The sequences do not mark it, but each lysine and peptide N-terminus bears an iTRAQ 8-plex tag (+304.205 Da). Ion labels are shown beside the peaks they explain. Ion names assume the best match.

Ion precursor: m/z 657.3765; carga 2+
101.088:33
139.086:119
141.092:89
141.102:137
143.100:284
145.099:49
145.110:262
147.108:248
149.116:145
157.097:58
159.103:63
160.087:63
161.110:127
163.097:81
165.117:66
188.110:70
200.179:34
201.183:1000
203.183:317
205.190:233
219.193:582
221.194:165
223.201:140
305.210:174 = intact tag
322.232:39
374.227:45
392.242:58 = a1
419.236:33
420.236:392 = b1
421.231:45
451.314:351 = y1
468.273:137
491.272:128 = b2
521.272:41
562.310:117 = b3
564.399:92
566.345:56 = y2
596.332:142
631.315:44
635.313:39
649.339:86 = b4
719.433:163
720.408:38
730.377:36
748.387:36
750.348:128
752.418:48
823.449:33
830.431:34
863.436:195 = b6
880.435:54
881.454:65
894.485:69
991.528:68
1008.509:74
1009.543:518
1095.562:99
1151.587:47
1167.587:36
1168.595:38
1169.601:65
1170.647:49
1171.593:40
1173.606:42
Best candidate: DAASVDK
ID confidence: very strong, 99%
Could also be: none
Elemental formula: C42[13C]14H96N14[15N]2O19
Monoisotopic mass: 1312.7448 Da
Mass error: -4.8 ppm
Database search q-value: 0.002

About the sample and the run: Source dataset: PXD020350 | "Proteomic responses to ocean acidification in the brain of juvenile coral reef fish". Species: Acanthochromis polyacanthus. The sample: material: whole brain; time: juvenile, 5 weeks old; extract: protein, tryptic peptides, SCX fractionated; mixed channels: control and elevated CO2 (short-term, long-term, inter-generational) for sensitive and tolerant parental phenotypes. For digestion, trypsin was used. For these measurements the instrument was Q Exactive HF.